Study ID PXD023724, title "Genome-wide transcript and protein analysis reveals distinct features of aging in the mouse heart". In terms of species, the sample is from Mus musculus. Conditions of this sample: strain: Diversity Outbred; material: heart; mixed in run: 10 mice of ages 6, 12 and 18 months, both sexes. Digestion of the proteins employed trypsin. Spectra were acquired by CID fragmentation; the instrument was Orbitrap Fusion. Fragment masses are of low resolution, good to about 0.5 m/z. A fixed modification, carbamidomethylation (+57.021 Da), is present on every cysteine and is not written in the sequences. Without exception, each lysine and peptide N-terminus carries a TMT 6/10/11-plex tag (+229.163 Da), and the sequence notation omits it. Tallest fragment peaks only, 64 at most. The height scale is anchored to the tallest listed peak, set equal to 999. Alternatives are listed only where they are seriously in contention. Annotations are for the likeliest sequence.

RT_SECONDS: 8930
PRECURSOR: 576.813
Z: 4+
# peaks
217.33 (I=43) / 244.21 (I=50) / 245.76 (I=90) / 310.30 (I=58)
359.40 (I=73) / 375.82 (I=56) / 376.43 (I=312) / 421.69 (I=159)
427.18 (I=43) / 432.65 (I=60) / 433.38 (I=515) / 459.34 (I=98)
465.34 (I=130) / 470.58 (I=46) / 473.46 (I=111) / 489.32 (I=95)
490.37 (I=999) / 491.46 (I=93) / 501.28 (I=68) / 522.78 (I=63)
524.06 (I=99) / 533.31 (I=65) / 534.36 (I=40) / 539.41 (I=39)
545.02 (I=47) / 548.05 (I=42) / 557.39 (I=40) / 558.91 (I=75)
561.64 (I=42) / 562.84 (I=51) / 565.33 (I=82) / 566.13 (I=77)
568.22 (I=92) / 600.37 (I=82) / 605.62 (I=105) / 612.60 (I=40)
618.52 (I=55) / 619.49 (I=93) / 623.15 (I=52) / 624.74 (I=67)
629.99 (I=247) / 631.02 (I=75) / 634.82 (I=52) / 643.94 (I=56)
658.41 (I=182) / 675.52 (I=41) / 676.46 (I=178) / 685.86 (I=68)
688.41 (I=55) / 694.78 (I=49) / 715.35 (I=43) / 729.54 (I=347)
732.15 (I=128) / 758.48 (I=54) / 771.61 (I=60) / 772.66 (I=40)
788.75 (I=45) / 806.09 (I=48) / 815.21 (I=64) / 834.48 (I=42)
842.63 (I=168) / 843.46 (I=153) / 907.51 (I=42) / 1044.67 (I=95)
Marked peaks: 490.37: y3; 433.38: y2; 729.54: b4; 376.43: y1; 629.99: b9 2+; 658.41: y5-H2O; 676.46: y5; 842.63: b5; 465.34: b6 2+; 732.15: y12 2+; 473.46: y3-NH3; 524.06: y8 2+; 459.34: y7 2+; 1044.67: b7; 491.46: y3 M+1; 619.49: y4; 245.76: y3 2+; 600.37: b3; 359.40: y1-NH3; 815.21: b12 2+; 771.61: y6-H2O; 310.30: y4 2+; 688.41: y11 2+; 758.48: b11 2+; 788.75: y13 2+
Call: LQEEISDLTEQLGEGGK 99%
Molecular formula: C93[13C]8H168N22[15N]2O36 | Calculated monoisotopic mass: 2303.2262 Da | Intensity explained: 65% | Cleavages seen: 13 of 16 | Precursor neutral mass: 2303.223 Da | Peptide ends: one end was not made by the enzyme | Order not fixed by the main ion series: L1-E3, L8-T9